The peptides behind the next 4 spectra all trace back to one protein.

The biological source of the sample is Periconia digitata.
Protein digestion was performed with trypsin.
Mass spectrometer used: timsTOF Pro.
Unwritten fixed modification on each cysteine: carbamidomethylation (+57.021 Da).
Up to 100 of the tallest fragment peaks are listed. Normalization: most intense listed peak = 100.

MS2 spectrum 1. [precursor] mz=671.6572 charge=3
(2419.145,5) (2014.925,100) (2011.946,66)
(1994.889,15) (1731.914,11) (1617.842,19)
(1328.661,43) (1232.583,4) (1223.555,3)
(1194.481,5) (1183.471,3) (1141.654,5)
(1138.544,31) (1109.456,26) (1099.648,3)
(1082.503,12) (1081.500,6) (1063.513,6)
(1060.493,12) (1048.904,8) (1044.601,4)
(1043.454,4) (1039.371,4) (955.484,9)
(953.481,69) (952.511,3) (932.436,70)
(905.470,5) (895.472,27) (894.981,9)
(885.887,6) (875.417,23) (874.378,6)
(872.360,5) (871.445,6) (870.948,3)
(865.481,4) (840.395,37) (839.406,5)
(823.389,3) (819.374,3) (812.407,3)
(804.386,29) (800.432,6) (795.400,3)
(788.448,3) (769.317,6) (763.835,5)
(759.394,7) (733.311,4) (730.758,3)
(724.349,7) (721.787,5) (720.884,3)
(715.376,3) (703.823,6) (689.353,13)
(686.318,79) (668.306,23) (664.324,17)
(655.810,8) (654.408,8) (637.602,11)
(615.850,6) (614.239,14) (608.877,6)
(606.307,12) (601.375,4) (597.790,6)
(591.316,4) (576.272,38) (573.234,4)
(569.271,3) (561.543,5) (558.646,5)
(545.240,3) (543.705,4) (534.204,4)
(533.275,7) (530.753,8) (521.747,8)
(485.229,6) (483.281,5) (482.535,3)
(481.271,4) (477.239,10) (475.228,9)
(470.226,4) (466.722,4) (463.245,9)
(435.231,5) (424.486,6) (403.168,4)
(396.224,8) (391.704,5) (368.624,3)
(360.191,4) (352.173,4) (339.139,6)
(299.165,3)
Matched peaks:
339.139 b3
360.191 y3
396.224 int PGIQ
466.722 y9²⁺
475.228 y4
477.239 b9²⁺
521.747 y10-H2O²⁺
530.753 y10²⁺
545.240 a5
573.234 b5
576.272 y5
655.810 y13-NH3²⁺
664.324 y13²⁺
668.306 b6-H2O
686.318 b6
689.353 y6
720.884 y14²⁺
804.386 y7
840.395 b8
875.417 y8
932.436 y9
953.481 b9
1043.454 y10-NH3
1060.493 y10
1063.513 b10-H2O
1138.544 b11
Putative peptide: HNSFSLPGIQGADITDGQR, probability 0.99

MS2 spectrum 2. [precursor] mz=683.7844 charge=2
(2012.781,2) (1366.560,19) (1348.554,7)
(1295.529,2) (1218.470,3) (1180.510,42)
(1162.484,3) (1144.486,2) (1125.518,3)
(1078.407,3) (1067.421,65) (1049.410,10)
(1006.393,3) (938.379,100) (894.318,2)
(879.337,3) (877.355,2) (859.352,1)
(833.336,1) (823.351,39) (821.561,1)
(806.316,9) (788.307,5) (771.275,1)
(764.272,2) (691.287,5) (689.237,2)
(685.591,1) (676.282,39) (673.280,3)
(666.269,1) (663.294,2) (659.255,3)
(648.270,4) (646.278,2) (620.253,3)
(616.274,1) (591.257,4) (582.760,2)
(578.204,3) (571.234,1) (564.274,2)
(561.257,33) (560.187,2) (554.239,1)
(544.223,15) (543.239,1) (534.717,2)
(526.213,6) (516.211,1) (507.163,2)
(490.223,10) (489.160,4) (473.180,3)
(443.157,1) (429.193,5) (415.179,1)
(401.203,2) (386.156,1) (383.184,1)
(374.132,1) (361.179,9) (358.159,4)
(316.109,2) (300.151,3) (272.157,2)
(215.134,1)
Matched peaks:
272.157 a3
300.151 b3
316.109 int DAE
358.159 int DIE
361.179 y3
401.203 a4
429.193 b4
490.223 y4
526.213 b5-H2O
543.239 y5-H2O
544.223 b5
561.257 y5
648.270 y11²⁺
659.255 y6-NH3
663.294 a6
673.280 b6-H2O
676.282 y6
691.287 b6
788.307 b7-H2O
806.316 b7
823.351 y7
859.352 b8-H2O
877.355 b8
938.379 y8
1006.393 b9
1049.410 y9-H2O
1067.421 y9
1162.484 y10-H2O
1180.510 y10
1295.529 y11
1366.560 p
Putative peptide: ADIEDFDAEGER, probability 0.99

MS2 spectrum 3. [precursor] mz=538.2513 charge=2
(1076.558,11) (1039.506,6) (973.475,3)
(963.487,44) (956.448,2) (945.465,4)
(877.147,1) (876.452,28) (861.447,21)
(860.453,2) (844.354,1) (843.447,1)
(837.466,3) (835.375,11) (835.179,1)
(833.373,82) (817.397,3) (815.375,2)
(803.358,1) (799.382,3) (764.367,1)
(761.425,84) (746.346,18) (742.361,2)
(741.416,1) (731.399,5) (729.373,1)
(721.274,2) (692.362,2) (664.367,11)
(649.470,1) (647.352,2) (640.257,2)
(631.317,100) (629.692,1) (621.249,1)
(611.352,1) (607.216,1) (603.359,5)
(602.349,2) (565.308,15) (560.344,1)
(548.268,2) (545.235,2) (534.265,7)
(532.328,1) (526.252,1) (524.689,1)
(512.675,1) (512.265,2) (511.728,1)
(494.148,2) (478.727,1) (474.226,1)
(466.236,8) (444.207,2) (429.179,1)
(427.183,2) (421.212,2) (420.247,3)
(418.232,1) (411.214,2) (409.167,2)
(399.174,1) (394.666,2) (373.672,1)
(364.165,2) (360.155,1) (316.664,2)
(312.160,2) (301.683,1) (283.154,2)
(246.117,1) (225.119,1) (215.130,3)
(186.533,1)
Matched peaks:
225.119 b2-H2O
360.155 int DMI
373.672 y6²⁺
534.265 y4
631.317 y5
746.346 y6
833.373 y7
Putative peptide: EISDPDMIR, probability 0.95

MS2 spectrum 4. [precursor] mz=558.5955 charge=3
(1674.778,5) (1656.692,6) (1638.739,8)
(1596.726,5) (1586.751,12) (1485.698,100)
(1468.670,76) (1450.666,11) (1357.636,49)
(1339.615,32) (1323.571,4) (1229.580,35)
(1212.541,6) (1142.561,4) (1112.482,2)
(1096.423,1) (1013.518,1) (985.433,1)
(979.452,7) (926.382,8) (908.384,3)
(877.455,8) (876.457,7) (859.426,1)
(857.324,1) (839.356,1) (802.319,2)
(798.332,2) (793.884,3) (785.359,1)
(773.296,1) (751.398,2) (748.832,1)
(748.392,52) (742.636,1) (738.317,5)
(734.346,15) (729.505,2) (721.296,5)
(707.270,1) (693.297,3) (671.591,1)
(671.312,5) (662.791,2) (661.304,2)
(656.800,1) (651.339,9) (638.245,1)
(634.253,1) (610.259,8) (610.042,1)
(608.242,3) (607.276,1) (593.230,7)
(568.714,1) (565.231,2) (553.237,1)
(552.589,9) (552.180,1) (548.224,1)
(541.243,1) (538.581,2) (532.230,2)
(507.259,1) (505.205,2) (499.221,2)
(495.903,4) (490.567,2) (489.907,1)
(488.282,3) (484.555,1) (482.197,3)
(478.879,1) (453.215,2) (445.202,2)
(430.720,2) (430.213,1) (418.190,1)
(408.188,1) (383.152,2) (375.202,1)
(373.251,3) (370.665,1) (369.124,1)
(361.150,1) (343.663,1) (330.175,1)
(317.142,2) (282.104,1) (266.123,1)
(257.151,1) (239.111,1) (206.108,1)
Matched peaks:
266.123 int HQ
317.142 b3
373.251 y3
430.213 y7-NH3²⁺
445.202 b4
453.215 y11³⁺
482.197 int QSEH
488.282 y4
495.903 y12³⁺
507.259 y8²⁺
532.230 b5
552.589 p-H2O³⁺
651.339 y5
734.346 y12-H2O²⁺
748.392 y6
785.359 y13-NH3²⁺
793.884 y13²⁺
798.332 b7
859.426 y7-NH3
876.457 y7
877.455 y7 M+1
908.384 b8-H2O
926.382 b8
1013.518 y8
1142.561 y9
1212.541 y10-NH3
1229.580 y10
1339.615 y11-H2O
1357.636 y11
1468.670 y12-NH3
1485.698 y12
1586.751 y13
Putative peptide: STQQSEHQPYDVVR, probability 0.99

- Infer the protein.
  Fimbrin (PDIGIT_LOCUS8514, A0A9W4XKY7).

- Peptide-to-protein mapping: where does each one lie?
  STQQSEHQPYDVVR (77-90), ADIEDFDAEGER (438-449), HNSFSLPGIQGADITDGQR (524-542), EISDPDMIR (572-580).

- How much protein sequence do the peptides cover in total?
  Covered: 54 of 686 residues = 8%.